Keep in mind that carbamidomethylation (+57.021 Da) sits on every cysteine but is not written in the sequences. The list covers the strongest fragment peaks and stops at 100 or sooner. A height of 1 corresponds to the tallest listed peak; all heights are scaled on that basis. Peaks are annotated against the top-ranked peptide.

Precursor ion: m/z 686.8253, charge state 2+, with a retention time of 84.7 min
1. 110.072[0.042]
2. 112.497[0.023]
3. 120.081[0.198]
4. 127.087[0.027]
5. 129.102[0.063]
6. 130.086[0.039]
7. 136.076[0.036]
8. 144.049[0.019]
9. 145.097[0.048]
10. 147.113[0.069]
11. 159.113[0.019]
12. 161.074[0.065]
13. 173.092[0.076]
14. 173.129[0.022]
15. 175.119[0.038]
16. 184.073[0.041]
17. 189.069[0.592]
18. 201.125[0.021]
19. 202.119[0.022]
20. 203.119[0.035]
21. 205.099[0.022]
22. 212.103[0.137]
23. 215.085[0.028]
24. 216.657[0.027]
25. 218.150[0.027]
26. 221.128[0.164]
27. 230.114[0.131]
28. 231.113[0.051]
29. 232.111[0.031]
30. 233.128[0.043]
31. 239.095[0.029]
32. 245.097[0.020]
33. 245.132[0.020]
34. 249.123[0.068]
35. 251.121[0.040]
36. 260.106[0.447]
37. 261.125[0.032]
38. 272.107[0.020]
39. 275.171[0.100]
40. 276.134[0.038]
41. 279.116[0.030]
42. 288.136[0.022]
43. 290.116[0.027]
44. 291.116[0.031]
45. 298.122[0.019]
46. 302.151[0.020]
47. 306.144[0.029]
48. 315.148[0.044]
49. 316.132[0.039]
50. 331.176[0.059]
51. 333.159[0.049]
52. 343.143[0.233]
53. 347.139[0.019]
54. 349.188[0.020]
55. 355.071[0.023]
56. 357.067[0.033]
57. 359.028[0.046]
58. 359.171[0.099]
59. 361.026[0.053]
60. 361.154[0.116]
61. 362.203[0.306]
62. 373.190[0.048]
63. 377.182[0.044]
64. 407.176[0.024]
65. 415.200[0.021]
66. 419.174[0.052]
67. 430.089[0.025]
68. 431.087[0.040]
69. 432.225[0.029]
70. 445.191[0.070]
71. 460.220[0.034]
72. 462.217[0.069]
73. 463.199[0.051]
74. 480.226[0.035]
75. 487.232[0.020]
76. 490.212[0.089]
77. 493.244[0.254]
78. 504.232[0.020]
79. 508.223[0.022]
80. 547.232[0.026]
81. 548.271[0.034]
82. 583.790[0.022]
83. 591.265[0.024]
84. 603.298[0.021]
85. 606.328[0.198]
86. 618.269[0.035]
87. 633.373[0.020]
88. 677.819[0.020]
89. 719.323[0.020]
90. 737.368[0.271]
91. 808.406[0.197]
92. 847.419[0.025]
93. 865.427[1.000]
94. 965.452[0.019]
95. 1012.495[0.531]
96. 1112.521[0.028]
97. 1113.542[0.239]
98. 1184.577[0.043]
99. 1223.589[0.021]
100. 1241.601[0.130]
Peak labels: y1 +K at 147.113 | y2 +A at 218.150 | y3 +G at 275.171 | y4 +S at 362.203 | y5 +M at 493.244 | y6 +L at 606.328 | y7 +M at 737.368 | y8 +A at 808.406 | y9 +G at 865.427 | y10 +F at 1012.495 | y11 +T at 1113.542 | y12 +A at 1184.577 | y13 +G at 1241.601 | b2 +MG at 189.069 | b3 +A at 260.106 | b4 +T at 361.154 | b5 +F at 508.223 | y1-H2O at 129.102 | y1-NH3 at 130.086 | y2-NH3 at 201.125 | y9-H2O at 847.419 | y11-H2O^2 at 548.271 | y12-H2O^2 at 583.790 | y13-H2O at 1223.589 | b4-H2O at 343.143 | b5-H2O at 490.212 | b6-H2O at 547.232 | b7-H2O at 618.269 | a2 at 161.074 | a3 at 232.111 | a4 at 333.159 | a5 at 480.226 | prec-H2O^2 at 677.819 | internal AT-CO at 145.097 | internal AT at 173.092 | internal FG at 205.099 | internal GAT-H2O at 212.103 | internal TF-CO at 221.128 | internal GAT at 230.114 | internal TF-H2O at 231.113 | internal ML at 245.132 | internal TF at 249.123 | internal FGA at 276.134 | internal TFG-H2O at 288.136 | internal TFG at 306.144 | internal MSGA at 347.139 | internal GAML at 373.190 | internal GATF at 377.182 | internal FGAM at 407.176 | immonium F at 120.081
Ranked matches:
  MGATFGAMLMSGAK (confident)
Mods: none; Molecular formula: C58H97N15O17S3; Calculated monoisotopic mass: 1371.6349 Da; Error: +0.8 ppm; Intensity explained: 80%; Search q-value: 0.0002

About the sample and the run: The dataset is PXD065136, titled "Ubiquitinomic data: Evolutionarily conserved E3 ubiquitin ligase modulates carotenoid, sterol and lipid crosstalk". Sample: Phaffia rhodozyma. Recorded for this sample: strain: CBS 6938; genotype: wild type; material: cells; time: 12 h culture; extract: K-ε-GG ubiquitin remnant peptide enrichment. The proteins had been digested by trypsin. Fragmentation: HCD; instrument: Q Exactive HF-X.